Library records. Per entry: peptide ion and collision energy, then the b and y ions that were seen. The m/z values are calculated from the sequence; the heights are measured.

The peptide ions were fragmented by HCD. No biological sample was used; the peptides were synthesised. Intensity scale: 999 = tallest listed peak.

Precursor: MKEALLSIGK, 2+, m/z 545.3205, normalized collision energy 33
147.11(190) [y1]
204.13(420) [y2]
260.14(220) [b2]
317.22(200) [y3]
389.19(260) [b3]
404.25(410) [y4]
460.22(50) [b4]
479.80(400) [y9++]
517.33(280) [y5]
573.31(60) [b5]
630.42(200) [y6]
686.39(50) [b6]
701.46(450) [y7]
773.42(50) [b7]
830.50(999) [y8]
958.59(200) [y9]

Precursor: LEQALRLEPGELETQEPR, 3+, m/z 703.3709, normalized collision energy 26
243.13(611) [b2]
272.17(278) [y2]
371.19(166) [b3]
401.21(111) [y3]
436.73(55) [y7++]
477.27(222) [b8++]
529.27(166) [y4]
578.29(943) [y10++]
618.83(333) [b11++]
630.32(555) [y5]
739.90(166) [b13++]
759.36(555) [y6]
833.94(55) [y14++]
869.46(333) [y15++]
872.45(278) [y7]
933.49(999) [y16++]
953.54(777) [b8]
998.01(222) [y17++]
1155.56(222) [y10]
1236.66(222) [b11]

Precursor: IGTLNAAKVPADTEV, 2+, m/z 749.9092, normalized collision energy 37
118.09(204) [y1]
171.11(545) [b2]
247.13(125) [y2]
272.16(999) [b3]
348.18(91) [y3]
463.20(34) [y4]
465.25(57) [y9++]
499.29(79) [b5]
570.32(136) [b6]
631.29(988) [y6]
641.36(159) [b7]
730.36(148) [y7]
769.46(136) [b8]
858.46(79) [y8]
868.53(454) [b9]
929.49(79) [y9]
1000.53(45) [y10]
1036.61(45) [b11]
1114.57(57) [y11]
1151.64(34) [b12]

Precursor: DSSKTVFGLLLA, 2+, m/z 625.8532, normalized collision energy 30
203.07(40) [b2]
203.14(649) [y2]
316.22(60) [y3]
411.70(70) [b8++]
418.19(20) [b4]
468.25(180) [b9++]
519.24(30) [b5]
524.79(40) [b10++]
618.31(50) [b6]
633.40(10) [y6]
765.38(70) [b7]
822.40(400) [b8]
935.48(999) [b9]
1048.57(689) [b10]

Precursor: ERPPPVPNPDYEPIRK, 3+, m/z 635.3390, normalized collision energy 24
147.11(10) [y1]
240.63(110) [b4++]
257.18(20) [y4++]
286.15(90) [b2]
289.16(150) [b5++]
338.69(40) [b6++]
387.22(50) [b7++]
403.23(60) [y6++]
444.24(40) [b8++]
509.27(509) [y8++]
513.35(140) [y4]
550.28(20) [b10++]
566.29(20) [y9++]
614.82(859) [y10++]
631.81(40) [b11++]
642.39(60) [y5]
676.38(999) [b6]
696.33(40) [b12++]
805.46(100) [y6]
809.93(120) [y14++]
887.47(220) [b8]
920.48(40) [y7]
1017.54(300) [y8]
1099.55(30) [b10]
1131.58(40) [y9]
1228.63(70) [y10]

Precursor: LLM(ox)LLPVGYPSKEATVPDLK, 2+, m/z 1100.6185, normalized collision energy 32
147.11(50) [y1]
227.18(110) [b2]
260.20(230) [y2]
374.21(999) [b3]
472.28(519) [y4]
487.29(779) [b4]
571.34(40) [y5]
600.38(220) [b5]
672.39(30) [y6]
729.41(20) [b13++]
743.43(50) [y7]
800.93(200) [y15++]
857.47(50) [y16++]
872.47(20) [y8]
987.53(20) [y18++]
1016.58(30) [b9]
1184.65(180) [y11]
1347.72(20) [y12]
1404.74(80) [y13]
1600.86(340) [y15]

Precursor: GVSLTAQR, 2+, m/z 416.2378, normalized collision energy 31
157.10(250) [b2]
175.12(160) [y1]
238.13(10) [y4++]
244.13(110) [b3]
303.18(50) [y2]
374.21(180) [y3]
475.26(769) [y4]
588.35(220) [y5]
657.36(80) [b7]
675.38(999) [y6]

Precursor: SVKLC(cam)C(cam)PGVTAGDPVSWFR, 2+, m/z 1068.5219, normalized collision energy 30
175.12(60) [y1]
315.20(60) [b3]
322.19(40) [y2]
428.29(190) [b4]
508.27(20) [y3]
588.32(100) [b5]
595.30(60) [y4]
694.85(20) [y13++]
748.35(140) [b6]
791.42(999) [y6]
906.45(10) [y7]
963.47(100) [y8]
975.47(290) [y17++]
1001.49(60) [b9]
1034.51(70) [y9]
1135.55(220) [y10]
1173.58(20) [b11]
1234.62(20) [y11]
1291.64(70) [y12]
1345.62(100) [b13]
1388.70(539) [y13]
1548.73(160) [y14]
1708.76(130) [y15]
1821.84(60) [y16]

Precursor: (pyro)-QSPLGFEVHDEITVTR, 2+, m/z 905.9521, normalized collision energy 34
175.12(180) [y1]
276.17(160) [y2]
296.12(440) [b3]
375.24(110) [y3]
409.21(400) [b4]
466.23(719) [b5]
476.28(260) [y4]
485.75(320) [y8++]
535.29(120) [y9++]
589.37(200) [y5]
599.81(70) [y10++]
613.30(210) [b6]
673.34(130) [y11++]
701.85(330) [y12++]
718.41(410) [y6]
742.34(130) [b7]
806.92(190) [y14++]
833.44(619) [y7]
970.50(999) [y8]
978.47(50) [b9]
1069.56(589) [y9]
1093.49(50) [b10]
1198.61(490) [y10]
1222.54(90) [b11]
1345.67(160) [y11]
1402.70(300) [y12]

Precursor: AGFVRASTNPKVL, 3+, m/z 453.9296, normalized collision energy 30
129.07(624) [b2]
132.10(216) [y1]
228.66(204) [y4++]
231.17(261) [y2]
266.16(45) [b5++]
276.13(159) [b3]
285.68(45) [y5++]
359.27(170) [y3]
456.32(965) [y4]
531.30(136) [b5]
542.83(454) [y10++]
602.34(102) [b6]
614.84(91) [b12++]
616.36(488) [y11++]
644.87(999) [y12++]
689.37(216) [b7]
790.42(227) [b8]
904.46(284) [b9]

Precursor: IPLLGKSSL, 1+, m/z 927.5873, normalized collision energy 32
211.14(609) [b2]
306.17(40) [y3]
324.23(999) [b3]
434.26(330) [y4]
437.31(290) [b4]
491.28(539) [y5]
494.33(210) [b5]
604.37(380) [y6]
622.43(609) [b6]
709.46(310) [b7]
717.45(70) [y7]
796.49(200) [b8]
814.50(589) [y8]